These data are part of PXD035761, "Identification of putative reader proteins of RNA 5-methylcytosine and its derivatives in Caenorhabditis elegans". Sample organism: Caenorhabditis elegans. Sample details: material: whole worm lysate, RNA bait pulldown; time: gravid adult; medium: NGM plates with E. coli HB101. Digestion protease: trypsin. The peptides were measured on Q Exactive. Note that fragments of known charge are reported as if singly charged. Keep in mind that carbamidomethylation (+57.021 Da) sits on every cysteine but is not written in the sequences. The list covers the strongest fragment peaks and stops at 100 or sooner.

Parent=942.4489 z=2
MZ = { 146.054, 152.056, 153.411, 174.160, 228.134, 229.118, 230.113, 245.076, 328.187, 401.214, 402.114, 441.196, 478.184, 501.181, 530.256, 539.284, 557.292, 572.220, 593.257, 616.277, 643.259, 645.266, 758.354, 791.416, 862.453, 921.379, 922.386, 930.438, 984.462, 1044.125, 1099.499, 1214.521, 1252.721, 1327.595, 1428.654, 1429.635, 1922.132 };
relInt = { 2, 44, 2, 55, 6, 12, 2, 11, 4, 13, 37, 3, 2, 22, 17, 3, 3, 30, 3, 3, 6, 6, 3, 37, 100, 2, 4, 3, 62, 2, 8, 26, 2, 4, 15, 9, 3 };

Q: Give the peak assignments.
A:
mz,ion
401.214,y3 +PER
530.256,y4 +E
984.462,y8
1099.499,y9 +D
1214.521,y10 +D
1327.595,y11 +L
1428.654,y12 +T
229.118,b2 +ID
328.187,b3 +V
557.292,b5 +QT
539.284,b5-18
441.196,internal LDDP

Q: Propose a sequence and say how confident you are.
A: IDVQTLDDPELDEPER [0.99]

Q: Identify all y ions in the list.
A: y3, y4, y8, y9, y10, y11 and y12.